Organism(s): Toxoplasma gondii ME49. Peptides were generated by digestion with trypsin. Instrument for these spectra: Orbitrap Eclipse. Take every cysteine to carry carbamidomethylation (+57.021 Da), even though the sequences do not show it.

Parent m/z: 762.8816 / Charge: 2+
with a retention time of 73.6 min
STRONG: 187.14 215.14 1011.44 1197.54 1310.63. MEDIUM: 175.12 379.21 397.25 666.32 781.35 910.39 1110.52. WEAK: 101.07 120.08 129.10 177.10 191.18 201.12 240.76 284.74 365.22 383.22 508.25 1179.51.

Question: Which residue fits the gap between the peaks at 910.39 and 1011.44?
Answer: Delta = 101.05; match: threonine (T) (residue mass 101.05).

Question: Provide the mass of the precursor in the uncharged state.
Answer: Computed: 1523.749 Da. Method: (m/z − 1.00728) × 2.

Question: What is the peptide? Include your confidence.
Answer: TLLSVTEDSAEGFR [0.99]

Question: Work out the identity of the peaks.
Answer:
* 120.08 = F immonium
* 175.12 = y1
* 187.14 = a2
* 201.12 = int(LS)
* 215.14 = b2
* 379.21 = y3
* 397.25 = b4-H2O
* 508.25 = y4
* 666.32 = y6
* 781.35 = y7
* 910.39 = y8
* 1011.44 = y9
* 1110.52 = y10
* 1179.51 = y11-H2O
* 1197.54 = y11
* 1310.63 = y12

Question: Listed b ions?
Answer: b2.